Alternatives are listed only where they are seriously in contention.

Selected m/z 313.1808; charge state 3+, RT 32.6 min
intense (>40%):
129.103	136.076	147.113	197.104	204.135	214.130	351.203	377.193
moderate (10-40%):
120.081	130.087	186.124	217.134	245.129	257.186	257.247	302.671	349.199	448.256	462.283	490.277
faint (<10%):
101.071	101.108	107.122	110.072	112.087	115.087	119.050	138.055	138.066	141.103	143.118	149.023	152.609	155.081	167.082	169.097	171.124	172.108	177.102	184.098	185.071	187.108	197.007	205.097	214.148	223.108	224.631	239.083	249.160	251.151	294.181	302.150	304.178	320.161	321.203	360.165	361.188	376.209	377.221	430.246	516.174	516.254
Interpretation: GRYLPFGK (confidence 99%)
Error: +2.6 ppm
Explained intensity: 85%
Bond coverage: 6 of 7
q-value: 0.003
Residues whose order the peaks leave open: G1-R2
Fragment annotation: 214.130 [b2+]; 204.135 [y2+]; 377.193 [b3+]; 129.103 [y1-H2O+]; 197.104 [b2-NH3+]; 351.203 [y3+]; 147.113 [y1+]; 136.076 [imm Y]; 349.199 [a3+]; 448.256 [y4+]; 217.134 [internal PF-CO]; 120.081 [imm F]; 130.087 [y1-NH3+]; 462.283 [a4+]; 490.277 [b4+]; 186.124 [y2-H2O+]; 245.129 [internal PF]; 302.150 [internal PFG]; 187.108 [y2-NH3+]; 430.246 [y4-H2O+]; 205.097 [internal FG]; 177.102 [internal FG-CO]; 360.165 [b3-NH3+]; 101.108 [imm K]; 112.087 [imm R-NH3]; 224.631 [y4++]

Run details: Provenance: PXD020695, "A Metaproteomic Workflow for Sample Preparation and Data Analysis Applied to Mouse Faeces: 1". Conditions of this sample: organism: mouse gut metagenome; material: faeces. Protease for the digest: trypsin. Instrument and fragmentation method: Q Exactive HF, HCD.